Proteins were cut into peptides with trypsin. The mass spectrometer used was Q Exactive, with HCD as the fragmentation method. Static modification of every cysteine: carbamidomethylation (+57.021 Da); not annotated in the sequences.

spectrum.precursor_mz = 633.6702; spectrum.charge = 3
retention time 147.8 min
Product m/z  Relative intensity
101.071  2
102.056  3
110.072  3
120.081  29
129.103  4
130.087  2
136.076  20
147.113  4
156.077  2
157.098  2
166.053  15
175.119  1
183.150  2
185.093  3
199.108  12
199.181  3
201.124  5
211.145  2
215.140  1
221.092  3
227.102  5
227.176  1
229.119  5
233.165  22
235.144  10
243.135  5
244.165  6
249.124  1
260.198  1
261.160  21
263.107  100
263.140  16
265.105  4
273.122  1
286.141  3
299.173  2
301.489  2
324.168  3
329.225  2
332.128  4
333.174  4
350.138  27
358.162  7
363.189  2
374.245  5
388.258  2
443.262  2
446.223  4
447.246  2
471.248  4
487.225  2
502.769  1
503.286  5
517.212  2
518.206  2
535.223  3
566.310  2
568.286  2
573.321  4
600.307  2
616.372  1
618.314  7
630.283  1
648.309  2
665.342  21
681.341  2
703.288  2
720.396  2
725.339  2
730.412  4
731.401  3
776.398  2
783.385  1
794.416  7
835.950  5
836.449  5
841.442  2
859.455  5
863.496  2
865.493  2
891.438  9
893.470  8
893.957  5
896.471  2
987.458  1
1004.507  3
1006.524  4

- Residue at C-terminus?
  Lysine, written K.

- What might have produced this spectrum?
  1. LDTRPPNVFENLDQLK | 99%

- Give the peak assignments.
  y1 at 147.113; y2 at 260.198; y3 at 388.258; y4 at 503.286; y5 at 616.372; y6 at 730.412; y7 at 859.455; y8 at 1006.524; y14++ at 835.950; b2 at 229.119; b7 at 794.416; b8++ at 447.246; y1-H2O at 129.103; y1-NH3 at 130.087; y7-H2O at 841.442; b7-H2O at 776.398; a2 at 201.124; imm. Q at 101.071; imm. E at 102.056; imm. F at 120.081; y14++ isotope at 836.449

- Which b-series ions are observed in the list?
  b2, b7 and b8.

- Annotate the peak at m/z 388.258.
  The signal at m/z 388.258 is annotated y3: the last 3 residues (QLK), charge 1+.

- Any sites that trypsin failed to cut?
  No missed cleavages.

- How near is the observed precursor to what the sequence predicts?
  By calculation the m/z is 633.6705, which means an error of -0.5 ppm.